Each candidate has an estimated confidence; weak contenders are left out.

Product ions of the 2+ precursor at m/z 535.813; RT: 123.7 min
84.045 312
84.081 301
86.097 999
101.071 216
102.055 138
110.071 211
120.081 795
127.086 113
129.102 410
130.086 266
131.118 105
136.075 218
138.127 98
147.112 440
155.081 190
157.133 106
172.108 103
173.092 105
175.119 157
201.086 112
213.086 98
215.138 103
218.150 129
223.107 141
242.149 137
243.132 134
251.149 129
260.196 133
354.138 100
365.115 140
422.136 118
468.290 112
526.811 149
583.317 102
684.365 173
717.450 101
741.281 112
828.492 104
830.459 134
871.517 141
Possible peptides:
1. QAGPSSVALLK [90%]
Mods: none
Calculated monoisotopic mass: 1069.6132 Da
Share of listed intensity explained: 45%
From protein: Protein disulfide-isomerase (pdia7, Q6NXB9)
Location: 123-133
Organism: Danio rerio
Measured neutral mass: 1069.611 Da
Stretches of unproven order: Q1-A2, G3-P4, S5-L9
Fragment annotation: 84.045 (Q-NH3 immonium); 84.081 (K-NH3 immonium); 86.097 (L/I immonium); 101.071 (a1); 129.102 (y1-H2O); 130.086 (y1-NH3); 147.112 (y1); 172.108 (a2); 260.196 (y2); 526.811 (precursor-H2O++); 717.450 (y7); 871.517 (y9)

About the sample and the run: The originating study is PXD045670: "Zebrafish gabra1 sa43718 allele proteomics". The origin of the sample is Danio rerio. Sample details: material: whole brain homogenate. The enzyme used for digestion was trypsin. Instrument for these spectra: Q Exactive.